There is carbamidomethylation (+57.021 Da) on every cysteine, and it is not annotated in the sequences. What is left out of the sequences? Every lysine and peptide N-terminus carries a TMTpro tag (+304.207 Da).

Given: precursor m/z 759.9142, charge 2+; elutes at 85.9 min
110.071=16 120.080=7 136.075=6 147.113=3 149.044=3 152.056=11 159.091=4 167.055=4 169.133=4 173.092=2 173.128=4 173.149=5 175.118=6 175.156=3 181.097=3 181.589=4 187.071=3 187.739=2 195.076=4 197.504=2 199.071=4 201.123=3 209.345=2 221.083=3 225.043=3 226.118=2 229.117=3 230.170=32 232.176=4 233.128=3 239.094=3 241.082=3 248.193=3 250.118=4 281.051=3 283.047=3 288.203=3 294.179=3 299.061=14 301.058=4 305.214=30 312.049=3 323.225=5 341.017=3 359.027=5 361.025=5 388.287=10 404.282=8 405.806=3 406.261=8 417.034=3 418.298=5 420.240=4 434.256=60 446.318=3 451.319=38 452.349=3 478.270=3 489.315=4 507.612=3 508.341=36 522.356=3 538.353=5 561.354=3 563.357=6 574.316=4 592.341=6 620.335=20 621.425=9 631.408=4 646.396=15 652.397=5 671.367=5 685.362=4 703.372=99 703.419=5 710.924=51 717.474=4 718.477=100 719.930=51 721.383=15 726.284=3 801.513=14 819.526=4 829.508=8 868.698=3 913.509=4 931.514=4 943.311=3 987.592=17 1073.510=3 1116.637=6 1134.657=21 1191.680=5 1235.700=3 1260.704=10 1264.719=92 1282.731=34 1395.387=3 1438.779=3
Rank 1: EWT[+79.9663]PLGK
Assignment confidence: very strong
Modifications: phosphorylation on T3; Formula: C55[13C]14H110N11[15N]4O20P; Theoretical neutral mass: 1517.8140 Da; Intensity explained: 45%; Bond coverage: 6 of 6; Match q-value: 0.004; Organism: Mus musculus
Assigned peaks: 451.319 = y1 +K, 508.341 = y2 +G, 621.425 = y3 +L, 718.477 = y4 +P, 434.256 = b1 +E, 620.335 = b2 +W, 801.513 = y5-H3PO4, 987.592 = y6-H3PO4, 703.372 = b3-H3PO4, 913.509 = b5-H3PO4, 406.261 = a1, 592.341 = a2, 710.924 = precursor-H3PO4 2+, 159.091 = imm W, 305.214 = tag ion

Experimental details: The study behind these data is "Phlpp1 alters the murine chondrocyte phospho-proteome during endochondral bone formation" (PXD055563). This one is from Mus musculus. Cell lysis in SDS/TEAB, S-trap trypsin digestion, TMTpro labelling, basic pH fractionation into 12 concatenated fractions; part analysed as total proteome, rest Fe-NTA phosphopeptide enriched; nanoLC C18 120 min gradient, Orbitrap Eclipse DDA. The sample: material: chondrocytes; extract: phosphopeptide enriched (Fe-NTA); fraction: 02. Enzyme used for proteolysis: trypsin.